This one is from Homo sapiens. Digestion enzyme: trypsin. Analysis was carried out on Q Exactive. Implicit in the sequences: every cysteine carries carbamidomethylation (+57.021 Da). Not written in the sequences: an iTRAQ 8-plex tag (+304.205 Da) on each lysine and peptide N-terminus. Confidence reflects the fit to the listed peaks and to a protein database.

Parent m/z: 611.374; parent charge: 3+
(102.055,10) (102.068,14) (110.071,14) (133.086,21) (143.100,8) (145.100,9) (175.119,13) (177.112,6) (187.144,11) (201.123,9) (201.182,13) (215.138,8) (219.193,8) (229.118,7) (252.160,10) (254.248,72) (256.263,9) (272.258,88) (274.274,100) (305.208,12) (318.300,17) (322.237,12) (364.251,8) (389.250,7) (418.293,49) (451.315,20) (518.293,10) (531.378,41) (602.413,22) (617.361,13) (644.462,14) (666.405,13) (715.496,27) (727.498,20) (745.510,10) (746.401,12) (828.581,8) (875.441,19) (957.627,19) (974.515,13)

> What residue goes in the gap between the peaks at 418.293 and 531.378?
The match is leucine or isoleucine (L/I): gap 113.085, residue mass 113.084.

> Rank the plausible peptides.
* ILITIVEEVETLR: 99%

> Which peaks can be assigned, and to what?
y1 = 175.119 | y3 = 389.250 | y4 = 518.293 | y5 = 617.361 | y6 = 746.401 | y7 = 875.441 | y8 = 974.515 | b1 = 418.293 | b2 = 531.378 | b3 = 644.462 | b4 = 745.510 | b4-18 = 727.498 | Imm-E = 102.055

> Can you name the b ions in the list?
b1, b2, b3 and b4.

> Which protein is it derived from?
Plectin (PLEC, Q15149), residues 3424 to 3436.